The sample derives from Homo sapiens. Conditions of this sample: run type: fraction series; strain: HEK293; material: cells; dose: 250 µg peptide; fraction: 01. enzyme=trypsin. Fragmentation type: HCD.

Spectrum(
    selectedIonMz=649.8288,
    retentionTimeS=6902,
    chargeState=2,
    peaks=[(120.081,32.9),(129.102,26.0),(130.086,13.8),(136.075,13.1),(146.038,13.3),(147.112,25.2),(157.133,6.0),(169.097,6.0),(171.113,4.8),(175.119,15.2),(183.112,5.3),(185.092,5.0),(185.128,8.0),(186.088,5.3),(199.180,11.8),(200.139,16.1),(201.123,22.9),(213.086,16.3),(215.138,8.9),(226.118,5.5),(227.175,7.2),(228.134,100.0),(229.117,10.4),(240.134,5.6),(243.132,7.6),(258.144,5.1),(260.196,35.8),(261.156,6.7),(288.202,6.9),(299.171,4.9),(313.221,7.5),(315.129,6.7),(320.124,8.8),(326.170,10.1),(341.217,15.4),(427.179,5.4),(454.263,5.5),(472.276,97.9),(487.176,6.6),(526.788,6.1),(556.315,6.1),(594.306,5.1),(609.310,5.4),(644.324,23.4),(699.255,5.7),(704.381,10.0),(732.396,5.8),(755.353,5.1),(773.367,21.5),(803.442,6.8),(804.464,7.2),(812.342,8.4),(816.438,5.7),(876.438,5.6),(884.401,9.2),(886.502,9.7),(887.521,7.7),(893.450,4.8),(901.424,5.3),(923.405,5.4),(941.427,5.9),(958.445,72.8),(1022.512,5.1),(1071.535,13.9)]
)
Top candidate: (+43.01)-ALIGQEGDPDLK, probability 99%
Elemental formula: C55H91N15O21
Mass error: -6.4 ppm
Protein match: General transcription factor 3C polypeptide 1 (GTF3C1, Q12789)
Location: 161-172
Organism: Homo sapiens
Neutral mass: 1297.643 Da
Ion assignments:
y1 147.112
y2 260.196
y4 472.276
y6 644.324
y7 773.367
y8 901.424
y9 958.445
y10 1071.535
b2 228.134
b3 341.217
y1-H2O 129.102
y1-NH3 130.086
y4-H2O 454.263
y7-H2O 755.353
y8-NH3 884.401
y9-NH3 941.427
a2 200.139
a3 313.221
int IG 171.113
int DP-CO 185.092
int GQ 186.088
int LI-CO 199.180
int DL-CO 201.123
int DP 213.086
int LI 227.175
int DL 229.117
int IGQ 299.171
int GQE 315.129
int PDL 326.170